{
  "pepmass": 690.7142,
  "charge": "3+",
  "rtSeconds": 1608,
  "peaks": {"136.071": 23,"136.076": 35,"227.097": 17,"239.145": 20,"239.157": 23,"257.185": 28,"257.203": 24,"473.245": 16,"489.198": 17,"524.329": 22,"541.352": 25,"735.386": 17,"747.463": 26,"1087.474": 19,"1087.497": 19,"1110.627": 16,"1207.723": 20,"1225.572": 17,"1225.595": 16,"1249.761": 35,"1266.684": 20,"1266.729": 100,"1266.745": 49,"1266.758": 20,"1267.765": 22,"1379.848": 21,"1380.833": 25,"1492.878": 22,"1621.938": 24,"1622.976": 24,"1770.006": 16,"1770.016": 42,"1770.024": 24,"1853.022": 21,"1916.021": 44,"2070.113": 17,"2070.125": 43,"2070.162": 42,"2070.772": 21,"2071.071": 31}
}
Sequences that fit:
* GPM[Oxidation]FELLPGESNKIPRLR 90%
Molecular formula: C92H152N26O26S; Calculated mass: 2069.1092 Da; Precursor error: +5.6 ppm; Cleavages seen: 6 of 17; Species: Homo sapiens; Residues whose order the peaks leave open: G1-P2, M3-F4, P8-E10, S11-I14, P15-R18
Labelled peaks:
mz,ion
524.33,y4-17
541.35,y4
1087.50,b10
1266.73,y11
1492.88,y13
1621.94,y14
1916.02,y16
2070.11,precursor

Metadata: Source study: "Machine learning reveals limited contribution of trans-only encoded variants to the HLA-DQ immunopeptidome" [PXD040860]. Species: Homo sapiens. Conditions of this sample: run type: fraction series; strain: IHW09043; material: HLA-homozygous B lymphoblastoid cells; medium: RPMI with 15% fetal bovine serum and sodium pyruvate; extract: HLA-DQ-bound peptides (SPVL3 antibody affinity eluate); fraction: RP-HPLC fraction 23. The peptides were measured without protease digestion. Instrument for these spectra: TripleTOF 5600.